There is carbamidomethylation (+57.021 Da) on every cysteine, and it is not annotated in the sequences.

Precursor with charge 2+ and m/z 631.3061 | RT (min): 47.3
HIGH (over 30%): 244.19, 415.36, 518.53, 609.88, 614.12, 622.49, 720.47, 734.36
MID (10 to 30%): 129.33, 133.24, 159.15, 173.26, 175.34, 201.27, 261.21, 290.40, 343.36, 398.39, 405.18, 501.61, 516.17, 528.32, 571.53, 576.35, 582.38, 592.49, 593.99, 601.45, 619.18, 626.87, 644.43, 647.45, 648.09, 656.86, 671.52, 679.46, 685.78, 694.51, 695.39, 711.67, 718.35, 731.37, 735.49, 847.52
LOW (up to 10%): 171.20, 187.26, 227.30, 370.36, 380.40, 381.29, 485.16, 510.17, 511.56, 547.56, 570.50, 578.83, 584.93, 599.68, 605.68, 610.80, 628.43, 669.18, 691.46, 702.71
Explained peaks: y6 = 734.36 | p-H2O 2+ = 622.49 | b3 = 415.36 | b2 = 244.19 | y4 = 518.53 | b3-NH3 = 398.39 | y5 = 647.45 | y2 = 290.40 | y6 13C = 735.49 | y7 = 847.52 | b4 = 528.32 | y1 = 175.34 | y3 = 405.18 | b2-NH3 = 227.30
Ranking:
#1 DQK(+43.01)LSELDDR (confidence 90%)
Modifications: carbamylation on K3; Monoisotopic mass: 1260.5946 Da; Cleavages seen: 8 of 9

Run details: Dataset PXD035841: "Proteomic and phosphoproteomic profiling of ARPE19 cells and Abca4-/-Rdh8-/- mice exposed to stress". Organisms in this study: Homo sapiens and Mus musculus. Conditions of this sample: genotype: Abca4-/-Rdh8-/- double knockout; material: retina. The peptides result from digestion with trypsin. The mass spectrometer used was Orbitrap Fusion Lumos, with HCD as the fragmentation method. The fragment scans are low resolution (about ±0.5 m/z).